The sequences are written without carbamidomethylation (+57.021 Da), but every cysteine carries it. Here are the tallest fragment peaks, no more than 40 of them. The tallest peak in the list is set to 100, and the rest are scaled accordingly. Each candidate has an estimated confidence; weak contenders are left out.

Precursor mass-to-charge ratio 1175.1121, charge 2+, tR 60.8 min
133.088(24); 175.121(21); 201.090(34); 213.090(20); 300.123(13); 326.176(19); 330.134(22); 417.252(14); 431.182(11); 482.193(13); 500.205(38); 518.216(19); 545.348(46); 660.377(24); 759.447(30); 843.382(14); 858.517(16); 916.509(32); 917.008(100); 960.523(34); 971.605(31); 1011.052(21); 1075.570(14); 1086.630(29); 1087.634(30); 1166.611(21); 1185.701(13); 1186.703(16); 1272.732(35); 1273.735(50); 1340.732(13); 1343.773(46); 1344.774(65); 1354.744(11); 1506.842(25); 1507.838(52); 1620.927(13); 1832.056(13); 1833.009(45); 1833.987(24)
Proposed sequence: AEETSPDLYASVDLVVDKLER
Confidence: 0.99
Modified residues: none
Elemental formula: C102H165N25O38
Calculated monoisotopic mass: 2348.1747 Da
Intensity explained: 64%
Bond coverage: 16 of 20
Neutral mass: 2348.210 Da
Order taken from the database: A1-E2, P6-L8, L19-E20
What each peak is:
* 175.121 = y1
* 417.252 = y3
* 545.348 = y4
* 660.377 = y5
* 759.447 = y6
* 858.517 = y7
* 971.605 = y8
* 1086.630 = y9
* 1185.701 = y10
* 1272.732 = y11
* 1343.773 = y12
* 1506.842 = y13
* 916.509 = y16++
* 201.090 = b2
* 330.134 = b3
* 431.182 = b4
* 518.216 = b5
* 843.382 = b8
* 500.205 = b5-H2O
* 213.090 = internal PD
* 300.123 = internal SPD
* 326.176 = internal PDL
* 1087.634 = y9 iso1
* 1186.703 = y10 iso1
* 1273.735 = y11 iso1
* 1344.774 = y12 iso1

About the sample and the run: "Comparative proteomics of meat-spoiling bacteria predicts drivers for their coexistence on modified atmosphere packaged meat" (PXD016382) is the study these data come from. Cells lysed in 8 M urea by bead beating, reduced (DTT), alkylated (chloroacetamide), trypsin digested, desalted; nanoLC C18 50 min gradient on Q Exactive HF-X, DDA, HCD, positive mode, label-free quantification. Experimental condition: material: bacterial cells; medium: meat simulation medium; time: exponential growth phase. The protein sample was treated with trypsin for digestion. Fragmentation: HCD; instrument: Q Exactive HF-X.